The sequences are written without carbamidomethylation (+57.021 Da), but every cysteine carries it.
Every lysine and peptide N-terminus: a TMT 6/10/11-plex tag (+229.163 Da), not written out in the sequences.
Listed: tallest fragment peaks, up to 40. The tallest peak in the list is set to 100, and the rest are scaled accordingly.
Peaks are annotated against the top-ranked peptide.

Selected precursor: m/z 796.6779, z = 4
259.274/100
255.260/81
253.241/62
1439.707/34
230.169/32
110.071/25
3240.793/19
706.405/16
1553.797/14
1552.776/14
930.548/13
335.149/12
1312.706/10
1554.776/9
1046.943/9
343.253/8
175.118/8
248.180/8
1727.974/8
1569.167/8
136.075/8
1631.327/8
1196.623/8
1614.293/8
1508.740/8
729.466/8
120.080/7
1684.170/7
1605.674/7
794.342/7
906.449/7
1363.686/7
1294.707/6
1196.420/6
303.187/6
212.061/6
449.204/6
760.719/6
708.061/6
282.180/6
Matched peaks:
y1	175.118
y2	335.149
y7	1196.623
y9	1439.707
b1	343.253
imm F	120.080
whole tag	230.169
Shortlist:
- LKWAEASCNIINEDLFKECR | 90%
Elemental formula: C132[13C]12H230N33[15N]3O40S2 | Calculated mass: 3182.6825 Da | Mass error: -0.0 ppm | Explained intensity: 17% | Bonds covered: 5 of 19 | Taxon: Mytilus galloprovincialis | Observed mass: 3182.682 Da | Order not fixed by the main ion series: K2-I11, N12-E13, D14-E18

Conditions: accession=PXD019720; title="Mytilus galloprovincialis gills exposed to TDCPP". Sample source (organism): Mytilus galloprovincialis. Digestion enzyme: trypsin. Instrument = LTQ Orbitrap Elite.